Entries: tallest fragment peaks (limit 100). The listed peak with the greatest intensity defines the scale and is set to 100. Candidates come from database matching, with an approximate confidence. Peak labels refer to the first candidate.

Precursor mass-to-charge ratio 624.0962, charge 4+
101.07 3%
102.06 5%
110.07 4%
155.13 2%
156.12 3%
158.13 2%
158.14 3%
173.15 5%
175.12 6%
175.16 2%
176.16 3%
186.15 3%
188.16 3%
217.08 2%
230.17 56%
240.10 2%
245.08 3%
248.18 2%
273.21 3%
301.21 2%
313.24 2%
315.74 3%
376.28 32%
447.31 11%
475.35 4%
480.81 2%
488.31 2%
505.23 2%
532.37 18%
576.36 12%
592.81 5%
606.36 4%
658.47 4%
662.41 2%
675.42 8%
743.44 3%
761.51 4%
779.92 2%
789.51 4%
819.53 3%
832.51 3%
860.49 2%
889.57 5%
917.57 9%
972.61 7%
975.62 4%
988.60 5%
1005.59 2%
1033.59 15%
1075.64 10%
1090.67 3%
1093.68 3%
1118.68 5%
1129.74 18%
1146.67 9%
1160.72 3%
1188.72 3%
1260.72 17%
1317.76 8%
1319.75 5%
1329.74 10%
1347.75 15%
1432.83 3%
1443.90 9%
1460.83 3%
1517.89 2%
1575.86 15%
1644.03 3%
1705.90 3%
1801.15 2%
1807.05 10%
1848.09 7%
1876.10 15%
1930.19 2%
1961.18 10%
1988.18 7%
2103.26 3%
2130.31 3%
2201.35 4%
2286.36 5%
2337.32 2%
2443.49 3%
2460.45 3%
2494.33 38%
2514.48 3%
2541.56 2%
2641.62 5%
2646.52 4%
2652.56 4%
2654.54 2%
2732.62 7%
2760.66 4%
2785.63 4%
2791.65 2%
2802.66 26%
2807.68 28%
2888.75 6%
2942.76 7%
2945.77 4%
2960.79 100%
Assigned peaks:
  101.07 imm Q
  102.06 imm E
  230.17 cleaved tag
  376.28 y1
  475.35 y2
  532.37 y3
  779.92 b10-NH3++
  832.51 b3
  1005.59 a5
  1033.59 b5
  1118.68 a6
  1146.67 b6
  1260.72 b7
  1319.75 a8
  1329.74 b8-H2O
  1347.75 b8
  1432.83 a9
  1460.83 b9
  1575.86 b10
Potential peptides:
* [TMT6plex]-MNK[TMT6plex]SNLNSLDEQEGVK[TMT6plex] | very high, 99%
Modifications: a TMT 6/10/11-plex tag on the N-terminus, a TMT 6/10/11-plex tag on K3 and a TMT 6/10/11-plex tag on K16; Chemical formula: C97[13C]12H184N25[15N]3O35S; Precursor mass error: +1.8 ppm; Share of listed intensity explained: 29%; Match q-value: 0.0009; Observed mass: 2492.356 Da; Order taken from the database: M1-K3, S4-N5, E11-E13

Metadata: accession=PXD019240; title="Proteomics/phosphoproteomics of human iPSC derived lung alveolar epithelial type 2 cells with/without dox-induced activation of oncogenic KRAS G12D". Sample origin: Homo sapiens. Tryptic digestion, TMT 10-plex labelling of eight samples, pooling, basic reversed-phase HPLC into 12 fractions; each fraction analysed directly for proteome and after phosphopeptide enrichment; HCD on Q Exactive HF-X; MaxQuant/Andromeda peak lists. The sample: strain: iPSC line with NKX2-1 GFP and SFTPC tdTomato reporters; material: iPSC-derived alveolar epithelial type 2 cells; genotype: doxycycline-inducible KRAS G12D in AAVS1; extract: whole proteome; tmt mix: doxycycline vs vehicle. Proteins were digested with trypsin. Acquired on Q Exactive HF-X. Peaks come from MaxQuant's processed lists, in which most multiply charged fragments are given as 1+.